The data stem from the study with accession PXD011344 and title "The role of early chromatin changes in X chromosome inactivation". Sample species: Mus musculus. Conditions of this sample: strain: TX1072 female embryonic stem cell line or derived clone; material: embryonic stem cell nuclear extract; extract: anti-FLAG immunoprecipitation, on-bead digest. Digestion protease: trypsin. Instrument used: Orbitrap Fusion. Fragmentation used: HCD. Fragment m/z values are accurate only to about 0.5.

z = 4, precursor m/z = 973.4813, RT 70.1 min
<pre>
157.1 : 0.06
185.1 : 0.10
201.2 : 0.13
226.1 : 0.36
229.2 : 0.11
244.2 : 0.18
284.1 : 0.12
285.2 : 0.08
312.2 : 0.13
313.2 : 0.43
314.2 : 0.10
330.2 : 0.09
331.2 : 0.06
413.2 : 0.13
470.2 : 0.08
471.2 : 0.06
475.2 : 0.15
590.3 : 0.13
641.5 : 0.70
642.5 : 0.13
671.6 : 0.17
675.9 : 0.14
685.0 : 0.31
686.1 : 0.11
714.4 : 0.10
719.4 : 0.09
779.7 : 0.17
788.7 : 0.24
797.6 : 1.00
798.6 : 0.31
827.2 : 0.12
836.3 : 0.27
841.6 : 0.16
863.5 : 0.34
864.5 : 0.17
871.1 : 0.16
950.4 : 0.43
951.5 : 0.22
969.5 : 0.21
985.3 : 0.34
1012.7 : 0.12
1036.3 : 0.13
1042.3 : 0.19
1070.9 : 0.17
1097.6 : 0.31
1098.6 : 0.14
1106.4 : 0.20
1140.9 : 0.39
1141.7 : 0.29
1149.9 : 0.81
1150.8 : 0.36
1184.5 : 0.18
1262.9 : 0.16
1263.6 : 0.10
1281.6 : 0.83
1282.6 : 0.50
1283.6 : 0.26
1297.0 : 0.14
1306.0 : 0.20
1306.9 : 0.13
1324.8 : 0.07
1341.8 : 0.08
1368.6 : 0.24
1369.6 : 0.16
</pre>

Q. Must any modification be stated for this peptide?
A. Modifications to report: none.

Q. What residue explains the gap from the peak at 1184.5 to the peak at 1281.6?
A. Delta = 97.1; match: proline (P) (residue mass 97.1).

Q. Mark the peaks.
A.
201.2,a2
226.1,y2-H2O
229.2,b2
244.2,y2
312.2,b3-H2O
313.2,y3-H2O or b3-NH3
330.2,b3
475.2,y5
590.3,y6 or b5
641.5,y13++
685.0,y14++
714.4,b19+++
719.4,y7
779.7,b14++
797.6,y16++
863.5,y9
864.5,y9 isotope
871.1,b24+++
950.4,y10
951.5,y10 isotope
969.5,y20++
1042.3,b18++
1070.9,b19++
1097.6,y11
1098.6,y11 isotope
1106.4,b20++
1149.9,b21++
1184.5,y12
1263.6,y13-H2O
1281.6,y13
1282.6,y13 isotope
1306.0,b24++
1368.6,y14
1369.6,y14 isotope

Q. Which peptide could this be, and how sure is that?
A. EVTPYIKKPSLVSDLPWEGASPQSPSFSGSEDSGSPK (99%)